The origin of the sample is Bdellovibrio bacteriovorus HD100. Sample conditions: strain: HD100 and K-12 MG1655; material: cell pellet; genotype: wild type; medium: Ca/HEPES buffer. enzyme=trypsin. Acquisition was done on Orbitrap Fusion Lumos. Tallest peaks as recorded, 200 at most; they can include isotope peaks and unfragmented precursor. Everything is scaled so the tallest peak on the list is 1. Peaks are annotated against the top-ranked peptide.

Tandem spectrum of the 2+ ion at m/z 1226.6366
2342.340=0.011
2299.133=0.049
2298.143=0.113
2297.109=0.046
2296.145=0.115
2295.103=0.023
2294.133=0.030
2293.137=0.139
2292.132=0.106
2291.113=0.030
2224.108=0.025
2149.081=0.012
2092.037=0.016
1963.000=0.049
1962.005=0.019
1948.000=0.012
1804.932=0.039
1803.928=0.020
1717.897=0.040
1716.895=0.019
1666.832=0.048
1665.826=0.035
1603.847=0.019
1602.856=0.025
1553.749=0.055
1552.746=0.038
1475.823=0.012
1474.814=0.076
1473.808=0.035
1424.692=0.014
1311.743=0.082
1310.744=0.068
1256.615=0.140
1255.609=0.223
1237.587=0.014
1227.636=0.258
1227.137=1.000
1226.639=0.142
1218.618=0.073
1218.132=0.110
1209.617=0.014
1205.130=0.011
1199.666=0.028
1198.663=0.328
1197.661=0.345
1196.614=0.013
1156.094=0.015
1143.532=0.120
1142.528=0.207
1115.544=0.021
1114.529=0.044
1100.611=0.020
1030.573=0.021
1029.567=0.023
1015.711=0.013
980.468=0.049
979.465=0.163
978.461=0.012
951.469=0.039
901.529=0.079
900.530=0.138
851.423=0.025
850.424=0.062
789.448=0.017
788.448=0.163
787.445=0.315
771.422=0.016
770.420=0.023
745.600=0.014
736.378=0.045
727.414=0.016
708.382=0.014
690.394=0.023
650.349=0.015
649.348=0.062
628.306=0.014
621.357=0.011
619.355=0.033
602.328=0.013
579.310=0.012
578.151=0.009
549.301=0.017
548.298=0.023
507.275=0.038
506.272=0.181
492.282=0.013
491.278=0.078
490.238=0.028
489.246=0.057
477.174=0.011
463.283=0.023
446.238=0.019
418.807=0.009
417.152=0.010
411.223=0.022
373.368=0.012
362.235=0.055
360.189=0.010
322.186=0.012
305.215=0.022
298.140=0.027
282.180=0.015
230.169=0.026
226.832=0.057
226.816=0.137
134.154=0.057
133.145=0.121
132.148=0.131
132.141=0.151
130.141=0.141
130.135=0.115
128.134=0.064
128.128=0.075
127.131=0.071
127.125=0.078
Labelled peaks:
322.186,y2
506.272,y4
619.355,y5
690.394,y6
787.445,y7
900.530,y8
1029.567,y9
1100.611,y10
1197.661,y11
1310.744,y12
1473.808,y13
1602.856,y14
1716.895,y15
1803.928,y16
1962.005,y18
362.235,b1
491.278,b2
548.298,b3
649.348,b4
736.378,b5
850.424,b6
979.465,b7
1142.528,b8
1255.609,b9
1552.746,b12
1665.826,b13
489.246,y4-NH3
602.328,y5-NH3
770.420,y7-NH3
463.283,a2
708.382,a5
951.469,a7
1114.529,a8
1218.132,p-NH3++
1226.639,p++
282.180,int. LPA
298.140,int. PAE
411.223,int. LPAE
579.310,int. PAEIPA
305.215,cleaved tag
127.125,reporter ion
127.131,reporter ion
128.128,reporter ion
128.134,reporter ion
130.135,reporter ion
130.141,reporter ion
132.141,reporter ion
132.148,reporter ion
133.145,reporter ion
134.154,reporter ion
492.282,b2 isotope
507.275,y4 isotope
549.301,b3 isotope
650.349,b4 isotope
771.422,y7-NH3 isotope
788.448,y7 isotope
789.448,y7 2nd isotope
851.423,b6 isotope
901.529,y8 isotope
980.468,b7 isotope
1030.573,y9 isotope
1143.532,b8 isotope
1198.663,y11 isotope
1199.666,y11 2nd isotope
1256.615,b9 isotope
1311.743,y12 isotope
1553.749,b12 isotope
1603.847,y14 isotope
1666.832,b13 isotope
1804.932,y16 isotope
Candidates:
#1 (tmtpro)-GEGTSNEYLPAEIPALPSFR	99%
Modifications: a TMTpro tag on the N-terminus; Calculated monoisotopic mass: 2451.2606 Da; Error: -0.8 ppm; Share of listed intensity explained: 65%; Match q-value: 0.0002; Protein match: AMP nucleosidase (amn, Q6MNL5); Position in protein: 116-135; Neutral mass: 2451.259 Da; Residues whose order the peaks leave open: P17-S18, F19-R20